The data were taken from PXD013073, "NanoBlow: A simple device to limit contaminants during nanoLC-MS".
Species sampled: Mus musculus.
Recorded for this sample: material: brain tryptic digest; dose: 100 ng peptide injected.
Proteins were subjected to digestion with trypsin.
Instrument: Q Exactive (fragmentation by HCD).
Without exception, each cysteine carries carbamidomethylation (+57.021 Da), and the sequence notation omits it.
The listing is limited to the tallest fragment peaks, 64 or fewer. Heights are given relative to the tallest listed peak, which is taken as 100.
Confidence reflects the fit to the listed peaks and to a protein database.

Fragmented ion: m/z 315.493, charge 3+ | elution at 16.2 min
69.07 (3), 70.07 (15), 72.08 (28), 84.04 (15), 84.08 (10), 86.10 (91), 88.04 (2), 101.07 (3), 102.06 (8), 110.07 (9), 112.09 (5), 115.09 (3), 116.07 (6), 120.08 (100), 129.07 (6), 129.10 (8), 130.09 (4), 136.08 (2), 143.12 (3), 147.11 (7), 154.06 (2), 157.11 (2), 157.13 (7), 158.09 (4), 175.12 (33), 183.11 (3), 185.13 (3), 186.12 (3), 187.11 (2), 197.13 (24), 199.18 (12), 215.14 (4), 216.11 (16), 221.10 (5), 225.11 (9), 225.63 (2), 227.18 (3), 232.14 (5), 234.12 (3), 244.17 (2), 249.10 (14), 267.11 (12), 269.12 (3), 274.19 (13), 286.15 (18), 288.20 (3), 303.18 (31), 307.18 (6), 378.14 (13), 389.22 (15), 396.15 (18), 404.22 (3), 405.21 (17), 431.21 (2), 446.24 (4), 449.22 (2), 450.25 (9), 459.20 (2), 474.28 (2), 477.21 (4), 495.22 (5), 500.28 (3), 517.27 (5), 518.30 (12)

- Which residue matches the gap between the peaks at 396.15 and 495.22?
  The difference is 99.07, which corresponds to valine (V), residue mass 99.07.

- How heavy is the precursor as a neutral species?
  943.457 Da, from (m/z − 1.00728) × 3.

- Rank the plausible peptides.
  #1 EHEVFQR [98%]

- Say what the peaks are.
  72.08 immonium V, 84.04 immonium E-H2O, 101.07 immonium Q, 102.06 a1, 110.07 immonium H, 112.09 immonium R-NH3, 120.08 immonium F, 157.11 y1-H2O, 158.09 y1-NH3, 175.12 y1, 225.63 y3(2+), 249.10 b2-H2O, 267.11 b2, 286.15 y2-NH3, 303.18 y2, 378.14 b3-H2O, 396.15 b3, 450.25 y3, 477.21 b4-H2O, 495.22 b4

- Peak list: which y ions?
  y1, y2 and y3.

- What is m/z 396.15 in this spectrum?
  The peak at m/z 396.15 is b3: the first 3 residues (EHE), charge 1+.

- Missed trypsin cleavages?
  Zero missed sites.

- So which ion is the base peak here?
  m/z 120.08 represents immonium F, namely the immonium ion of phenylalanine.